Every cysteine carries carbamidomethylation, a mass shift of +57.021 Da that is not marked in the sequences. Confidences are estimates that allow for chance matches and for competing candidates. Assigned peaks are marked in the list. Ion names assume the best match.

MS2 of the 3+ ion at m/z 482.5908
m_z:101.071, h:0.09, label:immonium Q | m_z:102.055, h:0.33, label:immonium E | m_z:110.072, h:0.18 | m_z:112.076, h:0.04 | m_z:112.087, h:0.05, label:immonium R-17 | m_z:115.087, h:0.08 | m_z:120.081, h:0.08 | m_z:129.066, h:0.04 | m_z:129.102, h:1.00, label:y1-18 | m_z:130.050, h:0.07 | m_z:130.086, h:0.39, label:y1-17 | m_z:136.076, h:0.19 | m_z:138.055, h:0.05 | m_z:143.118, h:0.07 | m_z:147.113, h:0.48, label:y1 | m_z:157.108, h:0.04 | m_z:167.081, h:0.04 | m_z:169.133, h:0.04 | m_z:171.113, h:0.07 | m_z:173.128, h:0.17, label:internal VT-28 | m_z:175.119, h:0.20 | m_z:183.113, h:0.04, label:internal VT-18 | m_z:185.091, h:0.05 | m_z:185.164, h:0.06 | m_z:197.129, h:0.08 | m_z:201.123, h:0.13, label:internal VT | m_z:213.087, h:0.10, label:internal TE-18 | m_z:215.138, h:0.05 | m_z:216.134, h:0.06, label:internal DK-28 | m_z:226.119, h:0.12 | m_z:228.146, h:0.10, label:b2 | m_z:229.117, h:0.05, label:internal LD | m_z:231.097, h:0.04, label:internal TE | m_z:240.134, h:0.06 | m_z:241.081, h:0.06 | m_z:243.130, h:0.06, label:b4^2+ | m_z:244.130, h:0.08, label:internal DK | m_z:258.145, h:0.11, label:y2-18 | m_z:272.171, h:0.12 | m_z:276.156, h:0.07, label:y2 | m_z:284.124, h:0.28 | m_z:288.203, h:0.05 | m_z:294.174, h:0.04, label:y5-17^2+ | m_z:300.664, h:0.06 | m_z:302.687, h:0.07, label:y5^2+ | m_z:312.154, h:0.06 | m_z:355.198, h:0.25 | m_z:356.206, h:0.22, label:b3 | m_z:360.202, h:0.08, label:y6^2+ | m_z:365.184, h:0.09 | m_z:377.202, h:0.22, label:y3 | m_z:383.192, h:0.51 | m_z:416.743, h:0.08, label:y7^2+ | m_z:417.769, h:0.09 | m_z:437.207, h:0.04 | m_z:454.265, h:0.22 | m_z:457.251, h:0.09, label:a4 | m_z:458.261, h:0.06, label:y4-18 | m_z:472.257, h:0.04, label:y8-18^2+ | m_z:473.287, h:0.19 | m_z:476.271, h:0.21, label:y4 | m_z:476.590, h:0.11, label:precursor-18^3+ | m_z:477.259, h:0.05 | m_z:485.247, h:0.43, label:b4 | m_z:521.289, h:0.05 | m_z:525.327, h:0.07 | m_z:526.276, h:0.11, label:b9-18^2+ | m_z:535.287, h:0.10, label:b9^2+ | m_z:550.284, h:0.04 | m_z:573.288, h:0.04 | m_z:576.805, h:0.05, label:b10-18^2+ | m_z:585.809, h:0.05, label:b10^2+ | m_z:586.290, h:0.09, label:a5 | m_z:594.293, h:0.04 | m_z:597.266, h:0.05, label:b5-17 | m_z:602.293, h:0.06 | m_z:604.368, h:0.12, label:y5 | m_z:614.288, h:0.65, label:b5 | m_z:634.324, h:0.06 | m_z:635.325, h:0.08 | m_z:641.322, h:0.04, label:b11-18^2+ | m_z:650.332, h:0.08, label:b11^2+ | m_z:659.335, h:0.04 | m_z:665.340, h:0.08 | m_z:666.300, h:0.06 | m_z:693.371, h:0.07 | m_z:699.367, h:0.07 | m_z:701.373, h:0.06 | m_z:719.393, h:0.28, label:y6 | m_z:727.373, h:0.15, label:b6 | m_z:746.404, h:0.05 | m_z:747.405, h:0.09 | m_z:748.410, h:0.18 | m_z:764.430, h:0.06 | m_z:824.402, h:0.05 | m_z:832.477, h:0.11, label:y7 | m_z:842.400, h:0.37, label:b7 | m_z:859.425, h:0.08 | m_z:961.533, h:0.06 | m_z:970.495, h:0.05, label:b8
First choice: RAQEELDKVTEK
Assignment confidence: 0.99
Also possible: nothing close
PTMs: none
Monoisotopic mass: 1444.7522 Da
Error: -1.1 ppm
Share of listed intensity explained: 59%
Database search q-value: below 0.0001

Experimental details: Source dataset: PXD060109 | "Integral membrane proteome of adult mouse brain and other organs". This sample is of Mus musculus origin. Experimental condition: genotype: wild type; material: forebrain; extract: integral membrane fraction (carbonate-extracted); time: adult. Enzyme: trypsin.